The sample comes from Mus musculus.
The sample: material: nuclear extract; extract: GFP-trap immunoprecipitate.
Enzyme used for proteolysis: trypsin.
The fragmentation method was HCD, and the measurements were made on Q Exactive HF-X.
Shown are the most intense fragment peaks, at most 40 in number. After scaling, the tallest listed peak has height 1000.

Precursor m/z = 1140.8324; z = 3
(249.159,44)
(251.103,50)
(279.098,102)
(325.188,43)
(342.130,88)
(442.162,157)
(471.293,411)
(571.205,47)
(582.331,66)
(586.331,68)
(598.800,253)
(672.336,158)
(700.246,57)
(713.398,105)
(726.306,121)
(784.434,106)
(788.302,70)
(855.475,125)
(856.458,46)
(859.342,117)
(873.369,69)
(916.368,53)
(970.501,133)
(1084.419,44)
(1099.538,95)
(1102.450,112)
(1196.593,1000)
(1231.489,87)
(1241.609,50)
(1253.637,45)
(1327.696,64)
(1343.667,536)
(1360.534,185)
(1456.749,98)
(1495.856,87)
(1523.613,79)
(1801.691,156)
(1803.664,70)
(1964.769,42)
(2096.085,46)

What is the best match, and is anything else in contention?
VQADDGSDAGWEEYYDYIFPEDAANQPNLK, very strong, 99%

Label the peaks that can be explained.
  471.293 y4
  713.398 y6
  784.434 y7
  855.475 y8
  970.501 y9
  1099.538 y10
  1196.593 y11
  598.800 y11++
  1343.667 y12
  672.336 y12++
  1456.749 y13
  788.302 b8
  859.342 b9
  916.368 b10
  1102.450 b11
  1231.489 b12
  1360.534 b13
  1523.613 b14
  1801.691 b16
  1964.769 b17
  582.331 y5-NH3
  251.103 internal YD-CO
  279.098 internal YD
  325.188 internal PNL
  342.130 internal PED
  442.162 internal YYD
  571.205 internal EYYD

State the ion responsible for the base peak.
The peak at m/z 1196.593 is the ion y11, which here means the last 11 residues (PEDAANQPNLK), charge 1+.

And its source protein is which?
Crooked neck-like protein 1 (Crnkl1, P63154), residues 627 to 656.

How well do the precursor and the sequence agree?
The computed m/z is 1140.8320; the error is therefore +0.3 ppm.

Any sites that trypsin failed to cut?
The peptide contains none.